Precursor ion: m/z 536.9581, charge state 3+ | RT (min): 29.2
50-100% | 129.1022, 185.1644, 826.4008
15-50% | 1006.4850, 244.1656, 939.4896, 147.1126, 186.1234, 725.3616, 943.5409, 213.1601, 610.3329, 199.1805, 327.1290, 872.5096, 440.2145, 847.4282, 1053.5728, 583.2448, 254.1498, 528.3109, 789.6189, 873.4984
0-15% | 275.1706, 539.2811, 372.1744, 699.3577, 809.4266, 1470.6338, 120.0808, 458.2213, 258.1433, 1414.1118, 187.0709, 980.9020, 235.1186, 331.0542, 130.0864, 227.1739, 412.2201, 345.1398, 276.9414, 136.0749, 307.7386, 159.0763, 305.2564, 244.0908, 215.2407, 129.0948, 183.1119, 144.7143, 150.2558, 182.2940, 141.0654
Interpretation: VIGEGTIITDTQHPK
Posterior probability: 99%
Modified residues: none
Formula: C70H117N19O24
Calculated monoisotopic mass: 1607.8519 Da
Precursor error: +0.4 ppm
Explained intensity: 46%
Bonds covered: 7 of 14
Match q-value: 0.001
From protein: LOW QUALITY PROTEIN: titin (LOC103524768, A0A3Q0IN52)
Residues: 2332-2346
Neutral mass: 1607.852 Da
Order not shown by the fragments: V1-I2, G3-I7, T11-H13
Ion assignments: y1 147.1126 | y2 244.1656 | y5 610.3329 | y6 725.3616 | y7 826.4008 | y8 939.4896 | b2 213.1601 | y1-18 129.1022 | y1-17 130.0864 | b6-18 539.2811 | a2 185.1644 | int(GEG) 244.0908 | int(DTQ-18) 327.1290 | int(DTQ) 345.1398

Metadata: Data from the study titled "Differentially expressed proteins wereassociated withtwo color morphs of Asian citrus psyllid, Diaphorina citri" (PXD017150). The sample was sourced from Diaphorina citri. Proteins were proteolysed with trypsin. MS/MS acquired on Q Exactive.